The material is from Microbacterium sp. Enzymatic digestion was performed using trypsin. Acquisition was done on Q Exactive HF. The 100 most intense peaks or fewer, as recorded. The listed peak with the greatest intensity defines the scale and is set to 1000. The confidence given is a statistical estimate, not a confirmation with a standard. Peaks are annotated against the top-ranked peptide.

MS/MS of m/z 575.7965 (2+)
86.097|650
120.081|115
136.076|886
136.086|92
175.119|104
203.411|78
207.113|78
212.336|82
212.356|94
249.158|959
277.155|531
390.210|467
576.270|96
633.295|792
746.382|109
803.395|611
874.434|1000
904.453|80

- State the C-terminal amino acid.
  That is arginine (R).

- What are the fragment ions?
  175.119 is y1, 390.210 is y4, 633.295 is y7, 746.382 is y8, 803.395 is y9, 874.434 is y10, 277.155 is b2, 249.158 is a2, 86.097 is imm(L/I), 136.076 is imm(Y)

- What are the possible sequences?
  LYAGLGADGSAR
Reliability: 99%

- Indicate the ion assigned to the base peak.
  m/z 874.434 represents y10, namely the last 10 residues (AGLGADGSAR), charge 1+.